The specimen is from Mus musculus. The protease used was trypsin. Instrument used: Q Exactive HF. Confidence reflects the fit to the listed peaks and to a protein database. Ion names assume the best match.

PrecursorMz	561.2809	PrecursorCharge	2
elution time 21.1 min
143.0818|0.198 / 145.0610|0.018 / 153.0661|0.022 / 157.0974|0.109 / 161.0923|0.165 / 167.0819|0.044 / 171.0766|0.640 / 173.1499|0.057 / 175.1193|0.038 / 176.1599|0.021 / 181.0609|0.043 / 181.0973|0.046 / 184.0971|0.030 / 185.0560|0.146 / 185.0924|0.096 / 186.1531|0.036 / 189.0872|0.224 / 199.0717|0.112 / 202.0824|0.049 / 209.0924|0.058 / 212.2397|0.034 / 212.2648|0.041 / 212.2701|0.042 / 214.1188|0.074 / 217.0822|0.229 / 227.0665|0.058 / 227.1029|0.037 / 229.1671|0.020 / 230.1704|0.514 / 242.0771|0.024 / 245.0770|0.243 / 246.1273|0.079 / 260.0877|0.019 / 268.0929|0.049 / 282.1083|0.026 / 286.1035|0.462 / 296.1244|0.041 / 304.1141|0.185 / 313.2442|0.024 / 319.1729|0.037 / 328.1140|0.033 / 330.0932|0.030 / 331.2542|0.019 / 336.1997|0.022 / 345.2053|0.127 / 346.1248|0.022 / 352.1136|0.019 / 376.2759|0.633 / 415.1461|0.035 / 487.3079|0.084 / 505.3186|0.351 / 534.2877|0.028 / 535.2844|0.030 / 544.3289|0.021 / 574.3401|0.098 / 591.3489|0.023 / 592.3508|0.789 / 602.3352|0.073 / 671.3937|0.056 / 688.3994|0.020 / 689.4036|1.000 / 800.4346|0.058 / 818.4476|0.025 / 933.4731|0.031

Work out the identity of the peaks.
y(1) +K(tmt) = 376.2759, y(2) +E = 505.3186, y(3) +S = 592.3508, y(4) +P = 689.4036, y(4) 2+ = 345.2053, y(5) +E = 818.4476, y(6) +D = 933.4731, b(2) +ST = 189.0872, b(3) +D = 304.1141, y(2)-H2O = 487.3079, y(3)-H2O = 574.3401, y(4)-H2O = 671.3937, y(4)-H2O 2+ = 336.1997, y(5)-H2O = 800.4346, b(2)-H2O = 171.0766, b(3)-H2O = 286.1035, b(4)-H2O = 415.1461, a(2) = 161.0923, int PS-CO = 157.0974, int PS-H2O = 167.0819, int PS = 185.0924, int TD-H2O = 199.0717, int EP-H2O = 209.0924, int TD = 217.0822, int DE-H2O = 227.0665, int EP = 227.1029, int DE = 245.0770, int TDE-H2O = 328.1140, int TDE = 346.1248, cleaved tag = 230.1704

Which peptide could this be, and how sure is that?
STDEPSEK(tmt)
How sure: very strong, 99%
Lower-ranked matches: none

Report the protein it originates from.
Fructose-1,6-bisphosphatase 1 (Fbp1, Q9QXD6), residues 144 to 151.

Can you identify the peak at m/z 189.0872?
Assignment for m/z 189.0872: b(2), i.e. the first 2 residues (ST), charge 1+.